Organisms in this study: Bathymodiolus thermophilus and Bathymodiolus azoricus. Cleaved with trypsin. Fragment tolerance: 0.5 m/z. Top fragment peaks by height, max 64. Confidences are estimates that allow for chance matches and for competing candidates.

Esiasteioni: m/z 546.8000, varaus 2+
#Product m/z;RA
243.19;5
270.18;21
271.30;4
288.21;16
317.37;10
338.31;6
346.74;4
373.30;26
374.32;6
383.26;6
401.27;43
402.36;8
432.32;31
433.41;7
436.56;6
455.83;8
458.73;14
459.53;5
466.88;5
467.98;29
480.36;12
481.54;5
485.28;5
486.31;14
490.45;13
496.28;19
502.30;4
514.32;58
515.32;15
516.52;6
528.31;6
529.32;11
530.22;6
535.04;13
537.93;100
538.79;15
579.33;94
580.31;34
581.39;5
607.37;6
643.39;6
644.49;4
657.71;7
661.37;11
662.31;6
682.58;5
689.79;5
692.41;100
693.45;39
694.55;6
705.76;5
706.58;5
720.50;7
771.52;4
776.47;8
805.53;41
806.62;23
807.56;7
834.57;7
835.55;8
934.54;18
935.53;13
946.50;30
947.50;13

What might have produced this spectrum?
ASEILFDGIK 99%

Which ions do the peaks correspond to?
317.37,y3
432.32,y4
579.33,y5
692.41,y6
346.74,y6 2+
805.53,y7
934.54,y8
467.98,y8 2+
288.21,b3
401.27,b4
514.32,b5
661.37,b6
776.47,b7
946.50,b9
243.19,y2-NH3
270.18,b3-H2O
383.26,b4-H2O
496.28,b5-H2O
643.39,b6-H2O
373.30,a4
486.31,a5
537.93,prec-H2O 2+
402.36,b4 M+1
433.41,y4 M+1
515.32,b5 M+1
580.31,y5 M+1
662.31,b6 M+1
693.45,y6 M+1
806.62,y7 M+1
935.53,y8 M+1
947.50,b9 M+1

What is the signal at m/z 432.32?
mz=432.32; ion=y4; description=the last 4 residues (DGIK), charge 1+

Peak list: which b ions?
b3, b4, b5, b6, b7 and b9.

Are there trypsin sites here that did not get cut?
The peptide contains none.

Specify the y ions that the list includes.
y3, y4, y5, y6, y7 and y8.